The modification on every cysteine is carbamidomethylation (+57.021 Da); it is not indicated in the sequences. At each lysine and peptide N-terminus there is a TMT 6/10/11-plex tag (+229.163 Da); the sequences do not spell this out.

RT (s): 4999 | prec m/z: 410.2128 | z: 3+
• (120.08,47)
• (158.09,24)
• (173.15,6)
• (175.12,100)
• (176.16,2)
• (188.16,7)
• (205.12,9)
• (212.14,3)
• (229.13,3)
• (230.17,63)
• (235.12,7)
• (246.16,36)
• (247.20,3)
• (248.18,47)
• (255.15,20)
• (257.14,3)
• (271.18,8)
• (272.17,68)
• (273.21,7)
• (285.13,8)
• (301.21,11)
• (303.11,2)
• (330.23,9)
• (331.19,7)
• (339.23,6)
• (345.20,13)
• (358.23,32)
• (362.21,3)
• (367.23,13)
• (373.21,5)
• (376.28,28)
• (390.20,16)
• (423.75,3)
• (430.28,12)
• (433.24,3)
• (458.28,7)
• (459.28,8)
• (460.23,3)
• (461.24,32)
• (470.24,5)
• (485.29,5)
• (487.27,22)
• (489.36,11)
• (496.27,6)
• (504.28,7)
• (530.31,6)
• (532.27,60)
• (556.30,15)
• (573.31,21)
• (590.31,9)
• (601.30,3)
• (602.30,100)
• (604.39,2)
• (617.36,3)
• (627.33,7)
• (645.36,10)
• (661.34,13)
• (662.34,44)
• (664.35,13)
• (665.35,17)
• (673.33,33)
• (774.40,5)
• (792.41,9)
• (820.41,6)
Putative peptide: QEDAFHPR
Confidence in the match: firm
Runners-up: none found
Modified residues: only the fixed ones
Matched intensity: 53%
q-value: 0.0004
Taxon: Homo sapiens
Observed mass: 1227.617 Da
Interpreted peaks: 175.12 [y1] | 602.30 [b3] | 272.17 [y2] | 230.17 [tag ion] | 120.08 [immonium F] | 673.33 [b4] | 358.23 [b1] | 158.09 [y1-NH3] | 487.27 [b2] | 255.15 [y2-NH3] | 556.30 [y4] | 330.23 [a1] | 205.12 [y3 2+] | 792.41 [a5] | 459.28 [a2] | 285.13 [internal-FH] | 235.12 [internal-HP] | 627.33 [y5] | 820.41 [b5] | 470.24 [b2-NH3] | 257.14 [internal-FH-CO]

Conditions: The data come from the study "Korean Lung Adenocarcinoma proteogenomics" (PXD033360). Species: Homo sapiens. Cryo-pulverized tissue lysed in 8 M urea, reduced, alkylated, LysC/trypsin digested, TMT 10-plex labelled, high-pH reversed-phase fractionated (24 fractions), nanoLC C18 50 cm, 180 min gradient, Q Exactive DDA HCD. Sample conditions: material: lung tissue; clinical group: never-smoker lung adenocarcinoma without EGFR or ALK alteration; extract: tryptic peptides, high-pH reversed-phase fraction, global proteome; fraction: 13. The protease here was trypsin. Tandem mass spectra were obtained on Q Exactive by means of HCD fragmentation.